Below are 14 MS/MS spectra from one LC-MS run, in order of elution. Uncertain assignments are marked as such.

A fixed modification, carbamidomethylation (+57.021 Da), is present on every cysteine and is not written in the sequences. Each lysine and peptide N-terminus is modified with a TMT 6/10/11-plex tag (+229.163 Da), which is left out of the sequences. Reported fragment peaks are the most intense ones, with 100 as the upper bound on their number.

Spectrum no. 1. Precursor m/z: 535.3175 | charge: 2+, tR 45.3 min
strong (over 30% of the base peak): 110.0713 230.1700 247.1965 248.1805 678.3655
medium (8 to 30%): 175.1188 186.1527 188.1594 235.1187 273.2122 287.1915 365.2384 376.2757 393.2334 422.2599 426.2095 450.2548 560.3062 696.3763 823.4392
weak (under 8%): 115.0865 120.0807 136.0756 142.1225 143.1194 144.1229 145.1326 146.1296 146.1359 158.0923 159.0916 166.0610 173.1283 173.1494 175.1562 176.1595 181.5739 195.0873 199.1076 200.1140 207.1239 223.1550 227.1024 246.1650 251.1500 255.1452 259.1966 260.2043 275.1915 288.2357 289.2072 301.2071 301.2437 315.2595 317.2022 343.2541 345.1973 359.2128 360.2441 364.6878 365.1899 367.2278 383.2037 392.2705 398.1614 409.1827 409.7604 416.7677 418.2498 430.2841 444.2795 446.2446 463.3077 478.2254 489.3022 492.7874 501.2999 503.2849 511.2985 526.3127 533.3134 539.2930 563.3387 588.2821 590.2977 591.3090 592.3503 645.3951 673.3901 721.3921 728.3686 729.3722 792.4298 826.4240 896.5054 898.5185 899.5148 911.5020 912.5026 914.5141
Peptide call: none found

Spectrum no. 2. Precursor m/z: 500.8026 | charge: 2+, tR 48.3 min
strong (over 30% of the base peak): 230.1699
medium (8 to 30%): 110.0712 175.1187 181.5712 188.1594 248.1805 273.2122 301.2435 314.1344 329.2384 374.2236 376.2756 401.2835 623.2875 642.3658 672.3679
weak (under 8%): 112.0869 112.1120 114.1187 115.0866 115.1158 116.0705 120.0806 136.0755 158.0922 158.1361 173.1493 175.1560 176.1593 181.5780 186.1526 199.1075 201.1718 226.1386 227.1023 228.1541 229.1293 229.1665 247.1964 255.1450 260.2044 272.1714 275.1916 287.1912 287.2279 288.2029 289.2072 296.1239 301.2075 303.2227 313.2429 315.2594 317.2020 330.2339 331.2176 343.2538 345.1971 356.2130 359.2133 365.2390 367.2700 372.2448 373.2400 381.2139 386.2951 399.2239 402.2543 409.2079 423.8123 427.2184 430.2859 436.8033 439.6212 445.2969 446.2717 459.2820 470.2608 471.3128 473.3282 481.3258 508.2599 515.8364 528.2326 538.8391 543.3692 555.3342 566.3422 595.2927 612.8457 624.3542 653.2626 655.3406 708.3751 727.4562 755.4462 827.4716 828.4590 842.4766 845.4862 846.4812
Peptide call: VPESLAR
Estimated probability: 35%
Alternative assignments: none
Labelled peaks:
112.0869 imm(R-NH3)
158.0922 y1-NH3
175.1187 y1
229.1293 y2-NH3
230.1699 whole tag
301.2435 a1
329.2384 b1
446.2717 y4
555.3342 b3
624.3542 b4-H2O
642.3658 b4
655.3406 y6-NH3
672.3679 y6
727.4562 a5
755.4462 b5

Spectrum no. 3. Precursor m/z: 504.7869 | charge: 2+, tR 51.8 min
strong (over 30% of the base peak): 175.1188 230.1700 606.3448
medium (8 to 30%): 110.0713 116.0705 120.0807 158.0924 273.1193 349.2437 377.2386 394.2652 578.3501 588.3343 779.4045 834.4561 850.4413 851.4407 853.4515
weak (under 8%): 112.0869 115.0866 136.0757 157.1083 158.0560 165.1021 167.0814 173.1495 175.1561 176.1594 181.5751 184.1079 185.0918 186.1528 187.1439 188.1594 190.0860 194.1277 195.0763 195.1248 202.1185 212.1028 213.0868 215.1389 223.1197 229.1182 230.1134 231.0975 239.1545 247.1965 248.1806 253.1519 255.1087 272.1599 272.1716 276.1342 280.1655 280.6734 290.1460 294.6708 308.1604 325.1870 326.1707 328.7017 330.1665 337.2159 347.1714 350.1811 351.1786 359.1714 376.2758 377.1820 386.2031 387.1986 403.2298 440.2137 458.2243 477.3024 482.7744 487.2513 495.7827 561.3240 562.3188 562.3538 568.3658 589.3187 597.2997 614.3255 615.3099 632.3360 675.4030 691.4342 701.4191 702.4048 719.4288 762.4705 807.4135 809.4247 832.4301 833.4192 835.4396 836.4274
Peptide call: unknown

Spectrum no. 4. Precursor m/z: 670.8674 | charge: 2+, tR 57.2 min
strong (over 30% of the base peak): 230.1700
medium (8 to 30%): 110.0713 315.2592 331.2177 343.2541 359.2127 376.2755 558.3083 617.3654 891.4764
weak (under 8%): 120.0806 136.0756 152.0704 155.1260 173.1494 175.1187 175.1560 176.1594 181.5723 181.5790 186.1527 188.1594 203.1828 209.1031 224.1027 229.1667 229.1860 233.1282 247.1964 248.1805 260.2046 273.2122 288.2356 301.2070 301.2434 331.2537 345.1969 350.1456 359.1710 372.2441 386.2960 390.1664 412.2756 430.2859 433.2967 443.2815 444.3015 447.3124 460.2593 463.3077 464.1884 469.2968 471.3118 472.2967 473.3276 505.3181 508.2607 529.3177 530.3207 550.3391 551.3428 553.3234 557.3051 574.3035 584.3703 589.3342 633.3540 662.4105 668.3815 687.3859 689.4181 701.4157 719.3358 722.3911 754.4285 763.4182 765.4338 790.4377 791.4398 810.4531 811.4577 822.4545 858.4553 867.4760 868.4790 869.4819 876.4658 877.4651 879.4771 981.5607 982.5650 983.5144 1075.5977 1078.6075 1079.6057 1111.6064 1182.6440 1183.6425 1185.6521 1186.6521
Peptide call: no reliable match
Seems to contain ions of: ELGPYSSK, charge 2, m/z 669.89; its peaks: y1 376.2755, y2 463.3077, b2 472.2967, b3 529.3177, y3 550.3391, y5 810.4531, y6 867.4760, b6 876.4658

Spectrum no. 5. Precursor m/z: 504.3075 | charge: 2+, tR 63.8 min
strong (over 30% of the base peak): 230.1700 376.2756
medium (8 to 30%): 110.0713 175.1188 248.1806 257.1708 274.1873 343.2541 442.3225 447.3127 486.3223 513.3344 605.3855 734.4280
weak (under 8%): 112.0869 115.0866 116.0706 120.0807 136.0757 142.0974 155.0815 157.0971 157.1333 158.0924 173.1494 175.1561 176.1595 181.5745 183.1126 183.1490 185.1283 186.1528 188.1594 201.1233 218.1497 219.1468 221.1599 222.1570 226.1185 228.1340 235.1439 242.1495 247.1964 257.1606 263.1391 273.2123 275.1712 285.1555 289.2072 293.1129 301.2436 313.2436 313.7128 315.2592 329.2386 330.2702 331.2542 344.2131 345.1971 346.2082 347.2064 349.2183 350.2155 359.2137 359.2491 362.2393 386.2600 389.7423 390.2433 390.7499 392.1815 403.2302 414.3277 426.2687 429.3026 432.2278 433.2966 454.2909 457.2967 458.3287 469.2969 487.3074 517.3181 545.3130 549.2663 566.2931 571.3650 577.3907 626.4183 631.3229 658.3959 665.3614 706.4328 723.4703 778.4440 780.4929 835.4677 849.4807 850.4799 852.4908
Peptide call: not identified

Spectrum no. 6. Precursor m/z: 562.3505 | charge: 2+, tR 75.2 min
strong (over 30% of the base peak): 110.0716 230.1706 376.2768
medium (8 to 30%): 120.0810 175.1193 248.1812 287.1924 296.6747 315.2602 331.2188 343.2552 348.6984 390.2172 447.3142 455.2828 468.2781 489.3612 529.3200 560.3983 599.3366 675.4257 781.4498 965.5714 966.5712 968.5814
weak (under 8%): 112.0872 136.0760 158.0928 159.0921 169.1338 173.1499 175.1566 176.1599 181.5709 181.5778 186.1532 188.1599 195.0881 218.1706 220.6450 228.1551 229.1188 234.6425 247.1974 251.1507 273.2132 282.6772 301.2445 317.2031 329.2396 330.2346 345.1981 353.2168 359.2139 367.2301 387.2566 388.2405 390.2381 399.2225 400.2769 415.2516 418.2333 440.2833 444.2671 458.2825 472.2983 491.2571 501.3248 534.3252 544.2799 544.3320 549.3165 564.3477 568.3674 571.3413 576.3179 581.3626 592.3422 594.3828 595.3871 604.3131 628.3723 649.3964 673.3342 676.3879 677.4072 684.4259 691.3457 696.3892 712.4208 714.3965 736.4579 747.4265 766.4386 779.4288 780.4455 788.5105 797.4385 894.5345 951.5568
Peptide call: no confident match

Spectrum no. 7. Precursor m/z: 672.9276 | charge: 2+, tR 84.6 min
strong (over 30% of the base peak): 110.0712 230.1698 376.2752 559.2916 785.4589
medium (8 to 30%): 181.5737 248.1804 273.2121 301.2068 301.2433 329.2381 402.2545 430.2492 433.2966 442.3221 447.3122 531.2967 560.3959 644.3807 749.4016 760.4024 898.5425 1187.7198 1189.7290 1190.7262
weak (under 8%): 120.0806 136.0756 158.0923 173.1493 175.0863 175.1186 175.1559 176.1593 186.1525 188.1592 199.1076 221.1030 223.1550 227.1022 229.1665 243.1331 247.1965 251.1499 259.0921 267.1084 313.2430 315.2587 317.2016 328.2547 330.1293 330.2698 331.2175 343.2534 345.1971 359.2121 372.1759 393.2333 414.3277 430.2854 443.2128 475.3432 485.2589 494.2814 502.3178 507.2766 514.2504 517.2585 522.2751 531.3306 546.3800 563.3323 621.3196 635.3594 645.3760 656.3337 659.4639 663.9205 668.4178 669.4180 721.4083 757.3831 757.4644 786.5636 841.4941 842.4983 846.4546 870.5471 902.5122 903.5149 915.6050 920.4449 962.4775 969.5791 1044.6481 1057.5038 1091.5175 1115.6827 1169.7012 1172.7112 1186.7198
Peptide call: AEEIIIAK
Estimated probability: 80%
Alternative assignments: none
Labelled peaks:
230.1698 whole tag
273.2121 a1
301.2068 b1
372.1759 internal-EEI
376.2752 y1
402.2545 a2
430.2492 b2
430.2854 y2-NH3
447.3122 y2
485.2589 internal-EEII
531.2967 a3
559.2916 b3
560.3959 y3
663.9205 prec-H2O++
757.4644 a5
785.4589 b5
786.5636 y5
870.5471 a6
898.5425 b6
915.6050 y6
969.5791 b7
1044.6481 y7

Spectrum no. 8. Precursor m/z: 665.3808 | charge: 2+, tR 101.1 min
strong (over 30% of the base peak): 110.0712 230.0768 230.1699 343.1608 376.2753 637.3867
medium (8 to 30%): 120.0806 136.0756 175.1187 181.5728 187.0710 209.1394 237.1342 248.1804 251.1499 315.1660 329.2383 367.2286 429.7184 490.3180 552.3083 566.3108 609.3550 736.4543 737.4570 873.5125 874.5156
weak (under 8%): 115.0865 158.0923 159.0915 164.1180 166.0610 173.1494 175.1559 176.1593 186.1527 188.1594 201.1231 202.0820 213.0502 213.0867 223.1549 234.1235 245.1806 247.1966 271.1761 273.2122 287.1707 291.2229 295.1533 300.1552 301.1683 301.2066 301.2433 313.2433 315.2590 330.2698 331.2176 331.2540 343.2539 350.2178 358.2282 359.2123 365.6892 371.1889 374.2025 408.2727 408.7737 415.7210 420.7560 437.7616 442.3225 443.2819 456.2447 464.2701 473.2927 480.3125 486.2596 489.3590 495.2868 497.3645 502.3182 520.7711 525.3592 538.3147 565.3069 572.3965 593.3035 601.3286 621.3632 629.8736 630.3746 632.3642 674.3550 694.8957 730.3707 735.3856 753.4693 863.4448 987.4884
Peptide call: no peptide assigned

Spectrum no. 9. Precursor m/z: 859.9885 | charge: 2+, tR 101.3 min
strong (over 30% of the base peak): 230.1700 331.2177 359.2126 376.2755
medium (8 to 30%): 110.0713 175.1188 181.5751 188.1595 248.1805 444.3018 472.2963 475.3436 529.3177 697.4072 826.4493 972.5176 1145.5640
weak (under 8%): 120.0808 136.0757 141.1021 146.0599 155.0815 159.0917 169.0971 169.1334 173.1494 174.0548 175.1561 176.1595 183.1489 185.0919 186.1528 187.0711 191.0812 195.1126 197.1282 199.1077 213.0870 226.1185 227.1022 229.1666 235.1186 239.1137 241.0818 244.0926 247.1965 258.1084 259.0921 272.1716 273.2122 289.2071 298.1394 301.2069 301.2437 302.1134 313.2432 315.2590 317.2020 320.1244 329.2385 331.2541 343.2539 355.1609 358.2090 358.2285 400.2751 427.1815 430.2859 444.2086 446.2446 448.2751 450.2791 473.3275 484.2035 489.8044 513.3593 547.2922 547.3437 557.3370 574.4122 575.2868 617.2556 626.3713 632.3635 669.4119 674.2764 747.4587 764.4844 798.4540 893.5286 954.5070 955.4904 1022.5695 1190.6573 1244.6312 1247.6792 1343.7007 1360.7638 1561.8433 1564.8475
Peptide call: unknown

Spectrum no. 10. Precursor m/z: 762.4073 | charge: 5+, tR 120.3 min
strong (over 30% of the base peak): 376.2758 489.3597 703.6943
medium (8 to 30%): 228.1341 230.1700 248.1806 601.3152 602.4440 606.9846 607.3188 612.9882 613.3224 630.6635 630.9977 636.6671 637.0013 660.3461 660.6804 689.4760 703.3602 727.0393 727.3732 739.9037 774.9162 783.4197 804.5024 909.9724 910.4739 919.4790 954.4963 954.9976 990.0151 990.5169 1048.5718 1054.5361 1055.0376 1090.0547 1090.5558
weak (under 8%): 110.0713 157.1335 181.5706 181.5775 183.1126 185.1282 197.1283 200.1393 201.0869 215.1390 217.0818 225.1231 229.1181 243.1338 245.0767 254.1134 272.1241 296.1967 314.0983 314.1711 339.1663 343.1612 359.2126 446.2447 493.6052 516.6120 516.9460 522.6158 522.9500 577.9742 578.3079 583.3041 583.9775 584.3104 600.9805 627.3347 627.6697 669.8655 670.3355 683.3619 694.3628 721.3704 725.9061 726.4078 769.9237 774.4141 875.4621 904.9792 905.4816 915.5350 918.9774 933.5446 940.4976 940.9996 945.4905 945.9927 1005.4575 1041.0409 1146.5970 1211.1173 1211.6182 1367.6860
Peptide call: no peptide assigned

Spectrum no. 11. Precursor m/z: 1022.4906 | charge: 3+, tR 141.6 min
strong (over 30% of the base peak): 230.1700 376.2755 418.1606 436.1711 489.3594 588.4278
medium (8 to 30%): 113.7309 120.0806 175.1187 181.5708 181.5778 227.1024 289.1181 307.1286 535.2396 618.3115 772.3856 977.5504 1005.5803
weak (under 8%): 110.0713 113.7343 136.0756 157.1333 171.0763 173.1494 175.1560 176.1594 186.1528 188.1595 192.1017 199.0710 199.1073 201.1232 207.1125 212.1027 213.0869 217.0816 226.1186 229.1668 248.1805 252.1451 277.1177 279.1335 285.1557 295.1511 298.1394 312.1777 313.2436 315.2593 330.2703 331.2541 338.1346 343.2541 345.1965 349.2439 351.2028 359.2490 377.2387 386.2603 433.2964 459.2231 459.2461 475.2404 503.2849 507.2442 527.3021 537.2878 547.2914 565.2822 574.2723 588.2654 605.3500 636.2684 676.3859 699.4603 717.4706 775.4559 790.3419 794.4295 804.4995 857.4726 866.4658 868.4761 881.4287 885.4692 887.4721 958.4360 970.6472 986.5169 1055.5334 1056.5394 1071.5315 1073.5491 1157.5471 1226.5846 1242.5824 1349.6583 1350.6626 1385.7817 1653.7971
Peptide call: no reliable match

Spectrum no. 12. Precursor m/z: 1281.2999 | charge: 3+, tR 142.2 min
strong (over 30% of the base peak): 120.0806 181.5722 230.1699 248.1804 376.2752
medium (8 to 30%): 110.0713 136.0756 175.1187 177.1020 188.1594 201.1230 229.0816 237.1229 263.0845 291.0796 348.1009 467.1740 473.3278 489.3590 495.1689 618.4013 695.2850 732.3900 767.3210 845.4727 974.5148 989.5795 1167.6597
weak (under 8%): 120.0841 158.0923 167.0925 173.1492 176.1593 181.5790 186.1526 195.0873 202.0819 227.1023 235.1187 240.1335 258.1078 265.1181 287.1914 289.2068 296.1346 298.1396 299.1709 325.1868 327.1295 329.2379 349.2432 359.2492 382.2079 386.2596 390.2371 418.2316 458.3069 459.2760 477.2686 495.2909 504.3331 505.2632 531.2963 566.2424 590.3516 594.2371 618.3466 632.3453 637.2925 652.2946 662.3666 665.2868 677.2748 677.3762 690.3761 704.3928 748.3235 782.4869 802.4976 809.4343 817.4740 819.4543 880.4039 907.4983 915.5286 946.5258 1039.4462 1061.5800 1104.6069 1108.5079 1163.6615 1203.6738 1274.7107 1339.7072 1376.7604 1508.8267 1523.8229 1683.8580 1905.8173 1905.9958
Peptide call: FCDDILDSYFRPGPGGVSPAGQEMVDANLQK
Estimated probability: 60%
Alternative assignments: none
Labelled peaks:
120.0806 imm(F)
136.0756 imm(Y)
230.1699 whole tag
299.1709 internal-ANL
349.2432 a1
359.2492 y1-NH3
376.2752 y1
504.3331 y2
652.2946 b3
767.3210 b4
802.4976 y5
880.4039 b5
1108.5079 b7
Likely interfering peptide: GMSLNLEPDNVGVVVFGNDK, charge 2, m/z 1281.68; its peaks: b2 418.2316, b3 505.2632, b4 618.3466, y4 662.3666, b5 732.3900, y5 809.4343, b6 845.4727, b7 974.5148, y9 1163.6615

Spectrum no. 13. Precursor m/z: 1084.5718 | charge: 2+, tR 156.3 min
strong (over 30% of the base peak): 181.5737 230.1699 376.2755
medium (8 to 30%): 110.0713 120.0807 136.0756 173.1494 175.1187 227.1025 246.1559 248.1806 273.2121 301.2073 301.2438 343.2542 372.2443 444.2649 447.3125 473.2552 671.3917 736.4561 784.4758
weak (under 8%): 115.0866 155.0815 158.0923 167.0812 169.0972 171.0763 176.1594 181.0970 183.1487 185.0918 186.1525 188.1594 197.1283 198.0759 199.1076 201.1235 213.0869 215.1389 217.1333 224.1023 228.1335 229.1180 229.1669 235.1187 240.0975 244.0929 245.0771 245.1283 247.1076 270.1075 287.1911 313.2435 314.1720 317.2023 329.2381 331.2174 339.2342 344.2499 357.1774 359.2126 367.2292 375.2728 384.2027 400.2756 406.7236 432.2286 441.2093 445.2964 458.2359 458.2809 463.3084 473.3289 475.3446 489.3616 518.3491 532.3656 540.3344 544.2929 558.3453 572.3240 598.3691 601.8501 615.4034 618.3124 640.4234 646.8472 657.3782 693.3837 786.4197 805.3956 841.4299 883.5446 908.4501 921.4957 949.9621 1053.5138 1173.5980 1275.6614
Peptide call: unassigned

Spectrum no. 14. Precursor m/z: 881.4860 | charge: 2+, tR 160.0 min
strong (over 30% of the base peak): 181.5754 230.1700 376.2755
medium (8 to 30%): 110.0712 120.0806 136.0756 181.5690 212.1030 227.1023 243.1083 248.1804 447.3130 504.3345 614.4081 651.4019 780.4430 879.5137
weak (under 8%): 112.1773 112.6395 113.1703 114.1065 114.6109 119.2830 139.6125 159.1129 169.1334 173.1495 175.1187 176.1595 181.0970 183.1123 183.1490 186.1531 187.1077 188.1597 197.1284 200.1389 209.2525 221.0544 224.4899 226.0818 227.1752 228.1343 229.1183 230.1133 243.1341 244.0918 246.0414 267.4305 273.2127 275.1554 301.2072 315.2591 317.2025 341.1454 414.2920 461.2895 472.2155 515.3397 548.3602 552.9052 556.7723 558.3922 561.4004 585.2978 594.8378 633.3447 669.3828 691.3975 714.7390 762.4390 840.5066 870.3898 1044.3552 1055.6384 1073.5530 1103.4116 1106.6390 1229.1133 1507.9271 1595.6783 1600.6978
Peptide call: unknown

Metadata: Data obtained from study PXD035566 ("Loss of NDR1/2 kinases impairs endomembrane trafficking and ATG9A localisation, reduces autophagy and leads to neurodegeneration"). The sample originates from Mus musculus. Hippocampus lysis, trypsin digestion, TMT 10-plex labelling, pooling, C18 cleanup, sequential TiO2/Fe-NTA phosphoenrichment (flow-through for total proteome), high-pH reversed-phase fractionation; DDA on Orbitrap Eclipse with HCD MS2 or SPS MS3. Conditions of this sample: strain: C57BL/6J background; material: hippocampus; time: postnatal day 20; extract: total proteome (phospho-enrichment flow-through), high-pH reversed-phase fraction; tmt mix: 5 control and 5 Ndr1/2 double knockout hippocampi; fraction: high-pH fraction 4. Digest: trypsin. For these measurements the instrument was Orbitrap Eclipse and fragmentation was done by HCD.